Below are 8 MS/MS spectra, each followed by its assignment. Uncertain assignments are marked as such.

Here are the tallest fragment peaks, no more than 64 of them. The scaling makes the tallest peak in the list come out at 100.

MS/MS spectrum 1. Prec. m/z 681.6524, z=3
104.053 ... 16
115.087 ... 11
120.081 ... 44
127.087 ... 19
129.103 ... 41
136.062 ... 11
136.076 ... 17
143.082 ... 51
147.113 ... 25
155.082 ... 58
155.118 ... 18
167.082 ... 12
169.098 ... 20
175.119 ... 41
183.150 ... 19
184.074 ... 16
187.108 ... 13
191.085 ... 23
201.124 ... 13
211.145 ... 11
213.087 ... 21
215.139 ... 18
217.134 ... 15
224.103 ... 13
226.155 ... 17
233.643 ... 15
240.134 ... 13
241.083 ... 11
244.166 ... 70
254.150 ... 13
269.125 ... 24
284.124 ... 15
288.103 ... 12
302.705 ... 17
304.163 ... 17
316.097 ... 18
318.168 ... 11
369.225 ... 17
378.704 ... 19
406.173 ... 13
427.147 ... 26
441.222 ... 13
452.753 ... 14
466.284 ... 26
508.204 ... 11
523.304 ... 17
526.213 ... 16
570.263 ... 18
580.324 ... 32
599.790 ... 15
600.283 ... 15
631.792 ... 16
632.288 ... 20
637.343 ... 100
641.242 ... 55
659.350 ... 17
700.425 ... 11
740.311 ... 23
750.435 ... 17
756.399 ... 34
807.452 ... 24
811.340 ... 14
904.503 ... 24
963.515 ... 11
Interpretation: GTPGPGNFPFS[Phospho]PGLGGGPPPR (possible, 60%) or GT[Phospho]PGPGNFPFSPGLGGGPPPR (unlikely, 30%)
The site of the modification is ambiguous.
Source protein: P-loop containing nucleoside triphosphate hydrolase protein (NCU05936, Q7S2E2)
Location: 631-651
Matched peaks, assuming the first: {"175.119": "y1", "369.225": "y3", "466.284": "y4", "233.643": "y4 2+", "523.304": "y5", "580.324": "y6", "637.343": "y7", "750.435": "y8", "807.452": "y9", "904.503": "y10", "452.753": "y10 2+", "269.125": "int PGN", "120.081": "F immonium"}

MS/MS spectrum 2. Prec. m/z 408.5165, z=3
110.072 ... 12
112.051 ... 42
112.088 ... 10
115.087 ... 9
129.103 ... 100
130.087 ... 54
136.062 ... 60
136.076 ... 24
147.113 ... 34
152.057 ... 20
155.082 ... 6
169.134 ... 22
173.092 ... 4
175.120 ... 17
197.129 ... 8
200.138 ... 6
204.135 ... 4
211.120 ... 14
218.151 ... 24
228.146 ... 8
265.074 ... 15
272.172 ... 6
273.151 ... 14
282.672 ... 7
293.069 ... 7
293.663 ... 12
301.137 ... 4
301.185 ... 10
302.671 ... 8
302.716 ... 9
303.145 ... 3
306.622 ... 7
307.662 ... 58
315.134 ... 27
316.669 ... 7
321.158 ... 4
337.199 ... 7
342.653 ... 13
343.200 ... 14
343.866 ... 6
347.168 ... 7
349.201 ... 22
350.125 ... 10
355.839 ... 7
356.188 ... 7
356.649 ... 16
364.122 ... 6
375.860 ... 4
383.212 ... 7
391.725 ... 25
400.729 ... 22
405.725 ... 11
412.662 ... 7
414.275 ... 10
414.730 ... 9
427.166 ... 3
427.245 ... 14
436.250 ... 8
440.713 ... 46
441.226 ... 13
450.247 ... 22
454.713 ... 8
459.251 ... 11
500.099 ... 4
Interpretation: YRS[Phospho]RS[Phospho]PVAK (probable, 95%)
Explained intensity: 30%
Source protein: Pre-mRNA-splicing factor cwc22 (msp-1, Q7RX84)
Location: 997-1005
Matched peaks: {"147.113": "y1", "218.151": "y2", "414.275": "y4", "129.103": "y1-H2O", "130.087": "y1-NH3", "200.138": "y2-H2O", "303.145": "b2-NH3", "273.151": "b4-H3PO4 2+", "356.649": "b5-H3PO4 2+", "454.713": "b7-H3PO4 2+", "375.860": "parent-H3PO4 3+", "112.088": "R-NH3 immonium", "136.076": "Y immonium"}

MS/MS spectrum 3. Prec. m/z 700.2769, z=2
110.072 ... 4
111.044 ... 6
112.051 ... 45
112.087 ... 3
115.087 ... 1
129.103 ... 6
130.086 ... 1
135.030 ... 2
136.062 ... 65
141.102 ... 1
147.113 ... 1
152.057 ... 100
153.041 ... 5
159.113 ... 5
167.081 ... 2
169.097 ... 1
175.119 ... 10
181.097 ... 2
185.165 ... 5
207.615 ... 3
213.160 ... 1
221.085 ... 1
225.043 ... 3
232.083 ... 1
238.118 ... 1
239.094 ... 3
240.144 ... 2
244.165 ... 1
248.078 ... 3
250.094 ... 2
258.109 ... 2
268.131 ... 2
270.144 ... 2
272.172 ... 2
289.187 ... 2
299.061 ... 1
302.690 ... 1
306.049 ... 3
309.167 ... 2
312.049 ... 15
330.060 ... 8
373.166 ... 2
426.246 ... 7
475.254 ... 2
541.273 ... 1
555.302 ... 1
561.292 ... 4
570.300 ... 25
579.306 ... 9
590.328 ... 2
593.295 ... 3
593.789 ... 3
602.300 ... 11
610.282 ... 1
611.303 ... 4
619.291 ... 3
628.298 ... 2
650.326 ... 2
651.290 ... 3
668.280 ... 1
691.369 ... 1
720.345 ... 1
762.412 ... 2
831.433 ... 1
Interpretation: RM[Oxidation]S[Phospho]S[Phospho]ATGSLTGR (probable, 85%)
Explained intensity: 6%
Source protein: Homeobox domain-containing protein (NCU03070, V5IPF0)
Location: 420-431
Matched peaks: {"175.119": "y1", "590.328": "y6", "691.369": "y7", "762.412": "y8", "831.433": "y9-H3PO4", "240.144": "b2-CH4SO", "373.166": "b3-H3PO4", "651.290": "parent-H3PO4 2+", "668.280": "parent-CH4SO 2+", "112.087": "R-NH3 immonium"}

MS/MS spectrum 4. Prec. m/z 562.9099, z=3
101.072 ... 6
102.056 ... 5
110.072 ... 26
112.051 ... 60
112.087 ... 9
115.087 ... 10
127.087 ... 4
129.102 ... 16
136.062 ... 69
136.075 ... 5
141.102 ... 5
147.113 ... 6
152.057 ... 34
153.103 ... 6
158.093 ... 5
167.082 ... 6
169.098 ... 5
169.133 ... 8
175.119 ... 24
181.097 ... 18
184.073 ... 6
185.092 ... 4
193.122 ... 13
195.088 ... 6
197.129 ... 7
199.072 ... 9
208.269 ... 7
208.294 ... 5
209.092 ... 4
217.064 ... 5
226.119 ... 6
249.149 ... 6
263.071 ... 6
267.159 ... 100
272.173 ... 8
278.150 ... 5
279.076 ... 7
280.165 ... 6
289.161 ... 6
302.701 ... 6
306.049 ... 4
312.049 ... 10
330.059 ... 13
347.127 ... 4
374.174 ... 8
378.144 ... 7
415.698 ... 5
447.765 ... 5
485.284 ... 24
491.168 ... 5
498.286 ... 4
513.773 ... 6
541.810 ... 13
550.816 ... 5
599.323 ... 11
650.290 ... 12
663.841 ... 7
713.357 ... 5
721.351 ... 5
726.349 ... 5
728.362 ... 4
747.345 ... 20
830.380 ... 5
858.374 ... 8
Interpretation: M[Oxidation]DEDSTGRLT[Phospho]PVGGR (probable, 85%)
Explained intensity: 18%
Source protein: Histone deacetylation protein Rxt3 (NCU08417, V5INS1)
Location: 654-668
Matched peaks: {"175.119": "y1", "289.161": "y3", "485.284": "y5", "263.071": "b2", "158.093": "y1-NH3", "447.765": "y9-H3PO4 2+", "498.286": "y10-H3PO4 2+", "541.810": "y11-H3PO4 2+", "599.323": "y12-H3PO4 2+", "663.841": "y13-H3PO4 2+", "721.351": "y14-H3PO4 2+", "199.072": "b2-CH4SO", "102.056": "E immonium", "112.087": "R-NH3 immonium"}

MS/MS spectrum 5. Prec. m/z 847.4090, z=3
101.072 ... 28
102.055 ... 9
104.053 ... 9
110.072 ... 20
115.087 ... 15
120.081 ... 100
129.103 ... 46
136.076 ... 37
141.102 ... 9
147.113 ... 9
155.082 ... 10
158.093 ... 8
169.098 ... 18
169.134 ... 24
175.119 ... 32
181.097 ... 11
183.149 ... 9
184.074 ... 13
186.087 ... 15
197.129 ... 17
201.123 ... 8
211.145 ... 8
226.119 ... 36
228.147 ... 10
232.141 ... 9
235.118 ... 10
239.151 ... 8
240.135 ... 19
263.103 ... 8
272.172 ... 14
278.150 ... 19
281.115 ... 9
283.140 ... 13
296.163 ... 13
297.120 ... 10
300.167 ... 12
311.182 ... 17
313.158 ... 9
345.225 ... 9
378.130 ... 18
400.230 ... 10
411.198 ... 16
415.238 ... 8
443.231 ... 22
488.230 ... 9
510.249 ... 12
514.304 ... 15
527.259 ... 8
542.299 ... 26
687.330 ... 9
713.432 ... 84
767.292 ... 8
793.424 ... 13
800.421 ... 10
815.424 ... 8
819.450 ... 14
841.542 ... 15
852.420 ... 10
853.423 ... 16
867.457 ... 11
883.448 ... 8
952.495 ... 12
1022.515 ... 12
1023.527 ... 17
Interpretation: RAT[Phospho]TDAAM[Oxidation]TLEEGQQKPTGILGR (possible, 55%) or RATT[Phospho]DAAM[Oxidation]TLEEGQQKPTGILGR (unlikely, 25%) or RATTDAAM[Oxidation]T[Phospho]LEEGQQKPTGILGR (unlikely, 5%)
The site of the modification is ambiguous.
Source protein: Pal1-domain-containing protein (NCU00687, Q7SHW7)
Location: 455-477
Matched peaks, assuming the first: {"175.119": "y1", "232.141": "y2", "345.225": "y3", "713.432": "y7", "228.147": "b2", "158.093": "y1-NH3", "311.182": "b3-H3PO4", "527.259": "b5-H3PO4", "101.072": "Q immonium", "102.055": "E immonium", "104.053": "M immonium"}

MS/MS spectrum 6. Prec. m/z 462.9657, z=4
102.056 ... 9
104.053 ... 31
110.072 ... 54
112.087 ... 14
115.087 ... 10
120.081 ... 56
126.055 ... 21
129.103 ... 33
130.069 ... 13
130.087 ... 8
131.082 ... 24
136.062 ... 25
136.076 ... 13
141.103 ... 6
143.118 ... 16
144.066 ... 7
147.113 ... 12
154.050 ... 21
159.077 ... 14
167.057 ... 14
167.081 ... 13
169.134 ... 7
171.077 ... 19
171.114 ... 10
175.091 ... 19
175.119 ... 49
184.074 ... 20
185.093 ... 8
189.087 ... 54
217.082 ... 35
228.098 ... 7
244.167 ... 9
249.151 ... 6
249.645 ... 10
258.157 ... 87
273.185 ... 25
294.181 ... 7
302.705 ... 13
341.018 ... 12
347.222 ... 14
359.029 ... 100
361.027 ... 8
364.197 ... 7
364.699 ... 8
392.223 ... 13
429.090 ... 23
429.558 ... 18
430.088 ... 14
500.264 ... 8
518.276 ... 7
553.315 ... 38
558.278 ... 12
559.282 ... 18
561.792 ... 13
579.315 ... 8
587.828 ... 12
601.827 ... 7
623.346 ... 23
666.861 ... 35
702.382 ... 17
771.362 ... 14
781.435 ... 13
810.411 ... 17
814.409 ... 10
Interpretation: SEMASAS[Phospho]PARPALSHTR (confident, 99%)
Explained intensity: 37%
Source protein: DUF4045 domain-containing protein (NCU00219, Q7RXK8)
Location: 968-984
Matched peaks: {"175.119": "y1", "781.435": "y7", "553.315": "y10 2+", "217.082": "b2", "258.157": "y2-H2O", "587.828": "y11-H3PO4 2+", "623.346": "y12-H3PO4 2+", "666.861": "y13-H3PO4 2+", "702.382": "y14-H3PO4 2+", "189.087": "a2", "102.056": "E immonium", "104.053": "M immonium", "110.072": "H immonium", "112.087": "R-NH3 immonium"}

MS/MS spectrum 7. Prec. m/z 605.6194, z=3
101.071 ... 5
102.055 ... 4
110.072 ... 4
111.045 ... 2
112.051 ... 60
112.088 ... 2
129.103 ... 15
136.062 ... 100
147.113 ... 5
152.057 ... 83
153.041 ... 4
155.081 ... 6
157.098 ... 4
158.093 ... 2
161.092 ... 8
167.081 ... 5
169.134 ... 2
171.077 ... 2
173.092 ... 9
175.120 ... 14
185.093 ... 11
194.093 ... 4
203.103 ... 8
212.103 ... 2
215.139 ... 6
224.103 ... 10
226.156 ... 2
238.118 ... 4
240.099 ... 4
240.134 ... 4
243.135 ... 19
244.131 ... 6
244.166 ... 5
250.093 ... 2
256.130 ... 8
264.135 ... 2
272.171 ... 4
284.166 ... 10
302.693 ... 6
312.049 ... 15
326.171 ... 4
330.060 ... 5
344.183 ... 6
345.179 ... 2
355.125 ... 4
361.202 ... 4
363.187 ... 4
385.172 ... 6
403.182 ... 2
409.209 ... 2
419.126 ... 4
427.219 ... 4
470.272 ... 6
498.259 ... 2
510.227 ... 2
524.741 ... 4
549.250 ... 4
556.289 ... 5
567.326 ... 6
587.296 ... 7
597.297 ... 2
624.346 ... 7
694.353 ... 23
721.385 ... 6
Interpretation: VPSTQSQNAT[Phospho]PGPPPTR (possible, 50%) or VPS[Phospho]TQSQNATPGPPPTR (unlikely, 25%) or VPSTQS[Phospho]QNATPGPPPTR (unlikely, 10%)
The site of the modification is ambiguous.
Source protein: Uncharacterized protein (NCU06851, Q1K8K3)
Location: 500-516
Matched peaks, assuming the first: {"175.120": "y1", "470.272": "y4", "567.326": "y5", "624.346": "y6", "721.385": "y7", "361.202": "y7 2+", "284.166": "b3", "158.093": "y1-NH3", "169.134": "a2", "101.071": "Q immonium", "112.088": "R-NH3 immonium"}

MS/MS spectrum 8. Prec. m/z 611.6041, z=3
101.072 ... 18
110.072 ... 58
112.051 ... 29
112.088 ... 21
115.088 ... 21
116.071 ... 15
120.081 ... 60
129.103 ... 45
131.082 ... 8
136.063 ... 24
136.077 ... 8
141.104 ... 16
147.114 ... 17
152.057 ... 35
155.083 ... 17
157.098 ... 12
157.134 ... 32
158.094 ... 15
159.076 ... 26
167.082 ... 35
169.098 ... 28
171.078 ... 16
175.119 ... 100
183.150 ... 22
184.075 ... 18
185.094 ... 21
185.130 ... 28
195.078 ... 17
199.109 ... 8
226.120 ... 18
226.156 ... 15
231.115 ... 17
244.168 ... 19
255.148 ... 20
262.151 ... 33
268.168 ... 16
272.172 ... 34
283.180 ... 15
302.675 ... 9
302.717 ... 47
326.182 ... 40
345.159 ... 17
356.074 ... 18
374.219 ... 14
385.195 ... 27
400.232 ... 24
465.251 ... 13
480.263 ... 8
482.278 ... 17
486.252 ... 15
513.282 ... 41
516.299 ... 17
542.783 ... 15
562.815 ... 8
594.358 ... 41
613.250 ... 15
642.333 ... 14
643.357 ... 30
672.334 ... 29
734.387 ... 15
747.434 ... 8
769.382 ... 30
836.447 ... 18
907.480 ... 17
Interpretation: QFS[Phospho]QSSEPDHPIQPR (likely, 65%) or QFSQS[Phospho]SEPDHPIQPR (unlikely, 10%) or QFSQSS[Phospho]EPDHPIQPR (unlikely, 10%)
The site of the modification is ambiguous.
Source protein: Uncharacterized protein (NCU02730, Q7SGB9)
Location: 16-30
Matched peaks, assuming the first: {"175.119": "y1", "272.172": "y2", "400.232": "y3", "747.434": "y6", "374.219": "y6 2+", "480.263": "y8 2+", "158.094": "y1-NH3", "255.148": "y2-NH3", "345.159": "b3-H3PO4", "101.072": "a1", "110.072": "H immonium", "112.088": "R-NH3 immonium", "120.081": "F immonium"}

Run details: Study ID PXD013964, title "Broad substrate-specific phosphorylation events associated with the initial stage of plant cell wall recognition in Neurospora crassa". Species sampled: Neurospora crassa. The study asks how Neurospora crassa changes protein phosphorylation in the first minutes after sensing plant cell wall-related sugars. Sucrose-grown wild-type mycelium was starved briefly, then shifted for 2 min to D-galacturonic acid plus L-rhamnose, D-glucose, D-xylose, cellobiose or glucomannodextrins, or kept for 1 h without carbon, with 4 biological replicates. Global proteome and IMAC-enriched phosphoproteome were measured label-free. The proteins were cleaved with trypsin. Data were collected on Q Exactive.